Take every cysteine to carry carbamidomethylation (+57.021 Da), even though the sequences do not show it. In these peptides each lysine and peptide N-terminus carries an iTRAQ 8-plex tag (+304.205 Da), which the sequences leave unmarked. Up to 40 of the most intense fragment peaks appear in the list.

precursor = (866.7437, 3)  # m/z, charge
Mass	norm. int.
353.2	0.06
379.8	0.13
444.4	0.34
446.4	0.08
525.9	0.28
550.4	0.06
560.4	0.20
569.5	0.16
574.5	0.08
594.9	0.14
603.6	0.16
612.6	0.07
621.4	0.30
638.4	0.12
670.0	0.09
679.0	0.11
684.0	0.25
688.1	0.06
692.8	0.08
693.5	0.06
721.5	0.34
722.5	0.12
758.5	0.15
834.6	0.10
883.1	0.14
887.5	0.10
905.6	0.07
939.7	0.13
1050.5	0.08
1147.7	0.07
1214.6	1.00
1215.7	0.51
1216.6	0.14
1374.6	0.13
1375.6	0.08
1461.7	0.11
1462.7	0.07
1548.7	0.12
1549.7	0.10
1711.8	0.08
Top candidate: SGTAHEYSSCPD(-h2o)DAIFQSLAR (tentative); SGTAHEYSSCPDD(-h2o)AIFQSLAR (tentative)
The doubt is over which residue is modified.
Protein match: Carboxypeptidase E (Cpe, P15087); Residues: 263-283; Precursor neutral mass: 2597.209 Da
Explained peaks (best match): y11 1214.6; y11 iso1 1215.7; y6 721.5; b6^2+ 444.4; b4 621.4; b7^2+ 525.9; b10-H2O^2+ or y18^3+ 684.0; b8^2+ 569.5; b5 758.5; b14^2+ 883.1; b5^2+ 379.8; y12 1374.6; b15^2+ 939.7; y14 1548.7; y6 iso1 722.5; y12-H2O^2+ 679.0; y13 1461.7; y14 iso1 1549.7; y7 834.6; b6 or y8-H2O 887.5; y15 1711.8; y4 446.4; b7 1050.5; y12 iso1 1375.6; b10^2+ 692.8; y5 574.5; b9^2+ 612.6; y13 iso1 1462.7; y8 905.6; y12^2+ 688.1; b3 550.4

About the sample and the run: The sample analysed here came from Rattus rattus. Recorded for this sample: material: INS-1E insulinoma cells; strain: INS-1E. Digestion: trypsin. The peptide ions were fragmented by CID; the mass spectrometer was LTQ Orbitrap Velos. MS2 resolution: low (0.5 m/z tolerance).